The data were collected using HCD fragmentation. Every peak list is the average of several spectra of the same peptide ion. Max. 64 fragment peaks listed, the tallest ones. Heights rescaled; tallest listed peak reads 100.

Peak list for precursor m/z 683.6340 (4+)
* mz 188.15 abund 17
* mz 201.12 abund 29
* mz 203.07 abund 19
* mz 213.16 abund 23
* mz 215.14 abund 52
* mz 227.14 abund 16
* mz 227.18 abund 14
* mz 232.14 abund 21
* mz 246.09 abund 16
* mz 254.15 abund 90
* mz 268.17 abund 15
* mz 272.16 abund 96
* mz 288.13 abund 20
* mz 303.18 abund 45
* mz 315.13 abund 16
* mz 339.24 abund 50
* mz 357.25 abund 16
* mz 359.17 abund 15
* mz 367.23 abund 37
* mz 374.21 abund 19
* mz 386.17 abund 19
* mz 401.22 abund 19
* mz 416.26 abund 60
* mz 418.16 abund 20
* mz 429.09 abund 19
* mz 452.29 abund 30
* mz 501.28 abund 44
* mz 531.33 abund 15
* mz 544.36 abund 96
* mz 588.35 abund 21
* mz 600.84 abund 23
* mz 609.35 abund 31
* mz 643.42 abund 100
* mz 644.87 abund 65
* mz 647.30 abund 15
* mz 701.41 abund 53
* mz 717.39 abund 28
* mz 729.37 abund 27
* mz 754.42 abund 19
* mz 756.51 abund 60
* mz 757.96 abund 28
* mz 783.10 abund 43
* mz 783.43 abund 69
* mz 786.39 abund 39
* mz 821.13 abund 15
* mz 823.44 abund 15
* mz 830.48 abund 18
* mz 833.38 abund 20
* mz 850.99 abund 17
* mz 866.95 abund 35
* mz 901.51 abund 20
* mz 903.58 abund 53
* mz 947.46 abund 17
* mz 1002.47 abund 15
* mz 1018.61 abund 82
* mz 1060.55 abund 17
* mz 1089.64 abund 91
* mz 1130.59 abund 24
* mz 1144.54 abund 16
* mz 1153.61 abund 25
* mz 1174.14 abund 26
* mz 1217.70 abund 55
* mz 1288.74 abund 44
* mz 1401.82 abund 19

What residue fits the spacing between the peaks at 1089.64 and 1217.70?
The residue matching the gap of 128.06 is glutamine (Q), residue mass 128.06.

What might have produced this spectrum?
VATISGSDAKTWLLAQADFLVKLAGR
P(correct): 99%

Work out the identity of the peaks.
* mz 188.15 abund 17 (unassigned)
* mz 201.12 abund 29 (internal IS)
* mz 203.07 abund 19 (internal SD)
* mz 213.16 abund 23 (internal LV)
* mz 215.14 abund 52 (internal TI)
* mz 227.14 abund 16 (unassigned)
* mz 227.18 abund 14 (internal LL)
* mz 232.14 abund 21 (y2)
* mz 246.09 abund 16 (unassigned)
* mz 254.15 abund 90 (b3-H2O)
* mz 268.17 abund 15 (unassigned)
* mz 272.16 abund 96 (b3)
* mz 288.13 abund 20 (internal TW)
* mz 303.18 abund 45 (y3)
* mz 315.13 abund 16 (internal QAD)
* mz 339.24 abund 50 (unassigned)
* mz 357.25 abund 16 (unassigned)
* mz 359.17 abund 15 (unassigned)
* mz 367.23 abund 37 (b4-H2O)
* mz 374.21 abund 19 (unassigned)
* mz 386.17 abund 19 (internal AQAD)
* mz 401.22 abund 19 (internal TWL)
* mz 416.26 abund 60 (y4)
* mz 418.16 abund 20 (unassigned)
* mz 429.09 abund 19 (unassigned)
* mz 452.29 abund 30 (y8++)
* mz 501.28 abund 44 (unassigned)
* mz 531.33 abund 15 (unassigned)
* mz 544.36 abund 96 (y5)
* mz 588.35 abund 21 (unassigned)
* mz 600.84 abund 23 (y11-NH3++)
* mz 609.35 abund 31 (y11++)
* mz 643.42 abund 100 (y6)
* mz 644.87 abund 65 (y12++)
* mz 647.30 abund 15 (unassigned)
* mz 701.41 abund 53 (y13++)
* mz 717.39 abund 28 (unassigned)
* mz 729.37 abund 27 (unassigned)
* mz 754.42 abund 19 (unassigned)
* mz 756.51 abund 60 (y7)
* mz 757.96 abund 28 (y14++)
* mz 783.10 abund 43 (y22+++)
* mz 783.43 abund 69 (y22+++ isotope)
* mz 786.39 abund 39 (unassigned)
* mz 821.13 abund 15 (unassigned)
* mz 823.44 abund 15 (unassigned)
* mz 830.48 abund 18 (unassigned)
* mz 833.38 abund 20 (unassigned)
* mz 850.99 abund 17 (y15++)
* mz 866.95 abund 35 (unassigned)
* mz 901.51 abund 20 (y16++)
* mz 903.58 abund 53 (y8)
* mz 947.46 abund 17 (unassigned)
* mz 1002.47 abund 15 (unassigned)
* mz 1018.61 abund 82 (y9)
* mz 1060.55 abund 17 (unassigned)
* mz 1089.64 abund 91 (y10)
* mz 1130.59 abund 24 (unassigned)
* mz 1144.54 abund 16 (unassigned)
* mz 1153.61 abund 25 (unassigned)
* mz 1174.14 abund 26 (y22++)
* mz 1217.70 abund 55 (y11)
* mz 1288.74 abund 44 (y12)
* mz 1401.82 abund 19 (y13)

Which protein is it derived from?
Protein HemX (hemX, P09127), residues 122 to 147.

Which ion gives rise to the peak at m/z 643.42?
The ion y6 gives the peak at m/z 643.42; it corresponds to the last 6 residues (VKLAGR), charge 1+.

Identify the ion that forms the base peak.
m/z 643.42: y6, the last 6 residues (VKLAGR), charge 1+.

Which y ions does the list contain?
y2, y3, y4, y5, y6, y7, y8, y9, y10, y11, y12, y13, y14, y15, y16 and y22.